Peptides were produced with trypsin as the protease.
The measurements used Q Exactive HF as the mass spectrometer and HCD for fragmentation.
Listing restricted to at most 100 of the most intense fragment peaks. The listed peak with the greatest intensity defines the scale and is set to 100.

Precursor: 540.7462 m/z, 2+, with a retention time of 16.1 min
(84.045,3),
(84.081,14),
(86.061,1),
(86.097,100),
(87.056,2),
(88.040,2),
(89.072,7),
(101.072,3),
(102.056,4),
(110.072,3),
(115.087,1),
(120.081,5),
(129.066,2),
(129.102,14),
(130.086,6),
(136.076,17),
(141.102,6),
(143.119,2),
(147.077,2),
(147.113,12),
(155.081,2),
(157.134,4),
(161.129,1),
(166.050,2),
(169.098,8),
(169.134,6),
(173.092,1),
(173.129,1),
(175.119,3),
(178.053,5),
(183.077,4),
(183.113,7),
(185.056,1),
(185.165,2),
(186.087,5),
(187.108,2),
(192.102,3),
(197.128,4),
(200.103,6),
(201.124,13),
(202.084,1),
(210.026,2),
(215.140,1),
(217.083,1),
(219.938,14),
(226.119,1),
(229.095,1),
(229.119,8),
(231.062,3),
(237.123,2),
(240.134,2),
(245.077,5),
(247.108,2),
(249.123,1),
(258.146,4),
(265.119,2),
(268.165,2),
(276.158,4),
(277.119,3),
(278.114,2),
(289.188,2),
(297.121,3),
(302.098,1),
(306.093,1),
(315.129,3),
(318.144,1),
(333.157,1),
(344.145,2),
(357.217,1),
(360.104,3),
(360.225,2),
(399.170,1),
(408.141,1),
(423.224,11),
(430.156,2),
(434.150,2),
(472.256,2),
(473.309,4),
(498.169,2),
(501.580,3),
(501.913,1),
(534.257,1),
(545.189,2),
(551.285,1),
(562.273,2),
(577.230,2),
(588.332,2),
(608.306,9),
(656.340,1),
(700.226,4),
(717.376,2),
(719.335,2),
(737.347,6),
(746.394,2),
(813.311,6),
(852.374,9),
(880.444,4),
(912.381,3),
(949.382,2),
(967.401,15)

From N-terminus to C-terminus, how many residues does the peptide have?
Residue count: 9.

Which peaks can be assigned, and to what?
| m/z | ion |
|---|---|
| 147.11 | y1 +K |
| 276.16 | y2 +E |
| 423.22 | y3 +F |
| 551.29 | y4 +Q |
| 608.31 | y5 +G |
| 737.35 | y6 +E |
| 852.37 | y7 +D |
| 967.40 | y8 +D |
| 229.12 | b2 +ID |
| 344.15 | b3 +D |
| 129.10 | y1-18 |
| 130.09 | y1-17 |
| 258.15 | y2-18 |
| 534.26 | y4-17 |
| 719.34 | y6-18 |
| 949.38 | y8-18 |
| 201.12 | a2 |
| 186.09 | internal GQ |
| 217.08 | internal DE-28 |
| 231.06 | internal DD |
| 245.08 | internal DE |
| 249.12 | internal FE-28 |
| 277.12 | internal FE |
| 297.12 | internal EGQ-18 |
| 302.10 | internal DEG |
| 315.13 | internal EGQ |
| 333.16 | internal GQF |
| 360.10 | internal DDE |
| 430.16 | internal DEGQ |
| 84.05 | imm E-18 |
| 84.08 | imm K-17 |
| 86.10 | imm L/I |
| 88.04 | imm D |
| 101.07 | imm Q |
| 102.06 | imm E |
| 120.08 | imm F |

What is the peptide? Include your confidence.
- IDDEGQFEK, confident, 99%

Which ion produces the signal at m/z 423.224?
You are looking at y3 at m/z 423.224, which corresponds to the last 3 residues (FEK), charge 1+.

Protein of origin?
Nucleoplasmin-like domain-containing protein (PF3D7_0813300, C0H4U4), residues 254 to 262.

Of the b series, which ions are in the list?
b2 and b3.